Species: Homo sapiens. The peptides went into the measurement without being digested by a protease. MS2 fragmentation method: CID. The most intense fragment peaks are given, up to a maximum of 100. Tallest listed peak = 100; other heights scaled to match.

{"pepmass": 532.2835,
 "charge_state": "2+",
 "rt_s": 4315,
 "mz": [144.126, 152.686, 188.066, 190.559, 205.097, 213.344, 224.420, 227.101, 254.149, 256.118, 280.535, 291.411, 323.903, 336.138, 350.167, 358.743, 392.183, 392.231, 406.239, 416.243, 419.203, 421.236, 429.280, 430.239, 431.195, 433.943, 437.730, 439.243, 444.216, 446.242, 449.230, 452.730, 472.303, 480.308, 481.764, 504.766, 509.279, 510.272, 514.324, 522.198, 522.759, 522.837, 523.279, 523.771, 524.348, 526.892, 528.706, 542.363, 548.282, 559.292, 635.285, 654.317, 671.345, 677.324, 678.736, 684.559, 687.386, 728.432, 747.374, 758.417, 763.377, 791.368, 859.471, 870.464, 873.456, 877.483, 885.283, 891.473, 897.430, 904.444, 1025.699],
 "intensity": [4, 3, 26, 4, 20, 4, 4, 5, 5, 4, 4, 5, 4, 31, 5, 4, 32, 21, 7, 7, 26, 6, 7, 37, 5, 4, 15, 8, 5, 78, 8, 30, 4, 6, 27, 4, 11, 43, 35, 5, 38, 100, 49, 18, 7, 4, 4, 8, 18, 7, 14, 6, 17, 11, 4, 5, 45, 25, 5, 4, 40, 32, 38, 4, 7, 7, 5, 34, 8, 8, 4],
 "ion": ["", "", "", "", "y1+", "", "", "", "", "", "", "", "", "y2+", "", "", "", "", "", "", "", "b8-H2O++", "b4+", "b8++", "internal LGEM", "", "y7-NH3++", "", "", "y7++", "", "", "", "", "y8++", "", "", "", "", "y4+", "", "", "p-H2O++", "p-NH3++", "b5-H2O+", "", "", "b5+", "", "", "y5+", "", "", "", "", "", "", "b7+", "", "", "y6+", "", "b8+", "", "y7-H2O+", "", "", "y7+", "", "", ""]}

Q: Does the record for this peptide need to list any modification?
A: No modifications to list.

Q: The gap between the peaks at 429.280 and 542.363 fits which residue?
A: Measured gap 113.083 versus residue mass 113.084: a match to leucine or isoleucine (L/I).

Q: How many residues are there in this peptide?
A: It has 9 residues.

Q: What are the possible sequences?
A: {"TAKKLGEMW": "confident, 99%"}

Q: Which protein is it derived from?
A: High mobility group protein B2 (HMGB2, P26583), residues 125 to 133.